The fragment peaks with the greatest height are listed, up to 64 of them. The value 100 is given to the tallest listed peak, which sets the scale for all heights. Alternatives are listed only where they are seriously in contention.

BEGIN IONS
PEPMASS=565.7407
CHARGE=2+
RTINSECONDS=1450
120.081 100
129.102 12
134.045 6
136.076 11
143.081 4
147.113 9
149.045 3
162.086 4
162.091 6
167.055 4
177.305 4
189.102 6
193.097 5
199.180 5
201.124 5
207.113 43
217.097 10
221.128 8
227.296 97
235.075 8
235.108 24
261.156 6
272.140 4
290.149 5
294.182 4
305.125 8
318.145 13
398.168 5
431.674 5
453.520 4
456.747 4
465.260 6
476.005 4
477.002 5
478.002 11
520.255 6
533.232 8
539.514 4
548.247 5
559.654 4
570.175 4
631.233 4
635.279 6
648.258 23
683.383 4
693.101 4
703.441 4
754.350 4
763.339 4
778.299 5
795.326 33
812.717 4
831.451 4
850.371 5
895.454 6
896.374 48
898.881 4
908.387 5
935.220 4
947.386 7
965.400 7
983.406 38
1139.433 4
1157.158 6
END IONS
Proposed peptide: FSTFDRDQD
Confidence in the match: 0.99
Precursor error: -0.7 ppm; Matched intensity: 52%; Bond coverage: 7 of 8; Protein: Microfibril-associated glycoprotein 4 (MFAP4, P55083); Protein positions: 185-193; Taxon: Homo sapiens; Specificity: one end was not made by the enzyme
Matched peaks: 120.081 = Imm-F; 134.045 = y1; 207.113 = a2; 217.097 = b2-18; 235.108 = b2; 318.145 = b3-18; 398.168 = y6^2+; 520.255 = internal TFDR; 533.232 = y4; 631.233 = y5-17; 648.258 = y5; 754.350 = b6; 778.299 = y6-17; 795.326 = y6; 896.374 = y7; 965.400 = y8-18; 983.406 = y8

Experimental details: Sample organism: Homo sapiens. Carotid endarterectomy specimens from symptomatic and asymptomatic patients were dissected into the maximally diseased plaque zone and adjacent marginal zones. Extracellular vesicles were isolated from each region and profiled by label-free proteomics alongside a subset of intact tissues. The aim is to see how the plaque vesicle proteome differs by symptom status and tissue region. Digested with trypsin. Setup: Orbitrap Exploris 480, HCD.